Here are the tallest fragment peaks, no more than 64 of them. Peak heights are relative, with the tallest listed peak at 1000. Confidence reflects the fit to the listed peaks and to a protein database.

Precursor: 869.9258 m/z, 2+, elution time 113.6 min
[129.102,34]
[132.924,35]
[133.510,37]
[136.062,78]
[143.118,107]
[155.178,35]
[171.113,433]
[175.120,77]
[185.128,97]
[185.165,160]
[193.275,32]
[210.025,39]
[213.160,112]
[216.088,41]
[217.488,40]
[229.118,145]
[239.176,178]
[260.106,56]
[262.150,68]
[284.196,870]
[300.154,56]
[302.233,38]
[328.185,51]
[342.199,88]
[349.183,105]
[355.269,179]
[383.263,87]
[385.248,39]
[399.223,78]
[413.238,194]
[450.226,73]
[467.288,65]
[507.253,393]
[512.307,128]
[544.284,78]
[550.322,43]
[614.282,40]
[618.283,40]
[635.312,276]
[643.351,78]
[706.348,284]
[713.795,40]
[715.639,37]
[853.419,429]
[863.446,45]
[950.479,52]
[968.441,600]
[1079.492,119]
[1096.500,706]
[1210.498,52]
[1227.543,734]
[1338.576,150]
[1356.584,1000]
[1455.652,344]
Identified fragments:
- y1 +R, 175.120
- y2 +S, 262.150
- y3 +S, 349.183
- y4 +T, 450.226
- y5 +G, 507.253
- y6 +Q, 635.312
- y7 +A, 706.348
- y8 +F, 853.419
- y9 +D, 968.441
- y10 +Q, 1096.500
- y11 +M, 1227.543
- y12 +E, 1356.584
- y13 +V, 1455.652
- b2 +VA, 171.113
- b3 +L, 284.196
- b4 +V, 383.263
- b5 +E, 512.307
- b6 +M, 643.351
- y6-NH3, 618.283
- y12-H2O, 1338.576
- a2, 143.118
- a4, 355.269
- internal-AL, 185.128
- internal-LV-CO, 185.165
- internal-LV, 213.160
- internal-VE, 229.118
- internal-MQ, 260.106
- internal-LVE, 342.199
- internal-ALVE, 413.238
Peptide candidates:
1) VALVEMQDFAQGTSSR (prob. 99%)
Mods: none
Elemental formula: C73H119N21O26S
Precursor error: +0.8 ppm
Matched intensity: 85%
Bond coverage: 14 of 15
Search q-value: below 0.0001
Protein: Aerobic glycerol-3-phosphate dehydrogenase (glpD, Q99UH2)
Location: 45-60
Order taken from the database: V1-A2

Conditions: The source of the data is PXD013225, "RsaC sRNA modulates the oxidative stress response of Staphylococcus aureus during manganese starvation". Sample origin: Staphylococcus aureus. Cleavage enzyme: trypsin.